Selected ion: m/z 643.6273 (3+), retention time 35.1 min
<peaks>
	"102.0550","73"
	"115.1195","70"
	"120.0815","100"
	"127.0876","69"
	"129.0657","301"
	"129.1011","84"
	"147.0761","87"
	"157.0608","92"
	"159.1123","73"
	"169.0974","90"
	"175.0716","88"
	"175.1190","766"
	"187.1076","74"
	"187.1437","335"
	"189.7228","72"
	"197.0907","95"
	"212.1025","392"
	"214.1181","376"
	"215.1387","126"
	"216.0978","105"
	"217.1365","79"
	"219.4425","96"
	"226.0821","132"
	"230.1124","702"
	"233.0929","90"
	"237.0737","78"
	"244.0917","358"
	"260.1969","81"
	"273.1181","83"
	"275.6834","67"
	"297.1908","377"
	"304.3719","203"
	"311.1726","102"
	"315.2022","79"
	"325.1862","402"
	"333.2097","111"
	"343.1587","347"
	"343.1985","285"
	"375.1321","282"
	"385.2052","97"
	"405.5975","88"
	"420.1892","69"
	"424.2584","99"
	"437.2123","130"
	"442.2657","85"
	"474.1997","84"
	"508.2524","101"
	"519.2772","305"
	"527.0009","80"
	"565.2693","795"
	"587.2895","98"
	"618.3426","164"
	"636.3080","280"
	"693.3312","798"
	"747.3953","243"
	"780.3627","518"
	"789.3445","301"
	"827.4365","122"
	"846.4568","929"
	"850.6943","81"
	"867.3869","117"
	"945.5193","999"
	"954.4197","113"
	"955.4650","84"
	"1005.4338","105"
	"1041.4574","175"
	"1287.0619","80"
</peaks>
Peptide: VNEMLSDVSSSSGAGAFDR
Confidence: 0.99
PTMs: none
Elemental formula: C78H125N23O32S
Calculated mass: 1927.8582 Da
Mass error: +1.0 ppm
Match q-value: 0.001
Protein match: PspA/IM30 family protein (PCOR1329_LOCUS5771, A0ABN9PXF2)
Position in protein: 71-89
Marked peaks: 693.33 y7; 565.27 y5; 175.12 y1; 780.36 y8; 214.12 b2; 343.16 b3; 789.34 b7; 375.13 internal NEM; 636.31 y6; 1041.46 y11; 437.21 y3; 867.39 y9; 954.42 y10; 216.10 internal SGA; 508.25 y4; 120.08 immonium F; 587.29 b5; 197.09 b2-NH3; 474.20 b4; 273.12 y2-NH3; 102.06 immonium E; 420.19 y3-NH3

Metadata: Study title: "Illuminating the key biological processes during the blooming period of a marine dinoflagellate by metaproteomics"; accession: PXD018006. Biological source: Prorocentrum donghaiense. Experimental condition: material: cells (field phytoplankton); setting: coastal sea, dinoflagellate bloom area; extract: tryptic peptides, high-pH reversed-phase fraction. The proteins underwent trypsin digestion. Which instrument and fragmentation? Q Exactive HF and HCD.